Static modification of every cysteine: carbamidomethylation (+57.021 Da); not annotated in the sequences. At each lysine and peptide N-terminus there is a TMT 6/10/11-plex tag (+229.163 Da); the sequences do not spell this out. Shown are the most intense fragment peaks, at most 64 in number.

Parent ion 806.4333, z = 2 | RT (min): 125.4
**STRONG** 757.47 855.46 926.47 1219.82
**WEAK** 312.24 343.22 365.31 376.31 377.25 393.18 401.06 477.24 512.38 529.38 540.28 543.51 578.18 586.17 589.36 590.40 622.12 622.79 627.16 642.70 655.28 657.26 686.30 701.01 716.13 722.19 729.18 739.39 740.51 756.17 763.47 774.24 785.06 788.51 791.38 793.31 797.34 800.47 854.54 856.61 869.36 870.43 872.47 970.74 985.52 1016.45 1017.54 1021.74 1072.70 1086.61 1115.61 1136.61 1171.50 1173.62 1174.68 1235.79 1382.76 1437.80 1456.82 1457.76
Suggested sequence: YFSLDAPLVSDR (0.99)
Modifications: only the fixed ones
Chemical formula: C71[13C]4H115N16[15N]O22
Precursor error: +0.8 ppm
Share of listed intensity explained: 65%
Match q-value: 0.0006
Protein match: U4/U6 small nuclear ribonucleoprotein Prp31 (PAPYR_12035, A0ABQ8U6K0)
Peak assignments: 757.47 is y(7), 855.46 is b(5), 1219.82 is y(11), 926.47 is b(6), 1437.80 is b(11), 797.34 is p-H2O++, 393.18 is b(1), 872.47 is y(8), 627.16 is b(3), 1072.70 is y(10), 540.28 is b(2), 740.51 is b(4), 686.30 is y(6), 1235.79 is b(9), 739.39 is y(7)-H2O, 512.38 is a(2), 1136.61 is b(8), 854.54 is y(8)-H2O, 985.52 is y(9), 856.61 is b(5) iso1, 365.31 is a(1), 589.36 is y(5)

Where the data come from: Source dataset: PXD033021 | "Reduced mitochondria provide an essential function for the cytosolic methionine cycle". The specimen is from Paratrimastix pyriformis. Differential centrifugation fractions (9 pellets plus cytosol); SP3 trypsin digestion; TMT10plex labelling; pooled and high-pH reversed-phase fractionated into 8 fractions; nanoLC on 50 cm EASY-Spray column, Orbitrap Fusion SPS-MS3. Experimental condition: material: cells; tmt channels: differential centrifugation subcellular fractions (LOPIT). Digestion was done with trypsin. The instrument in this experiment was Orbitrap Fusion; ions were fragmented by CID. Fragment tolerance: 0.5 m/z.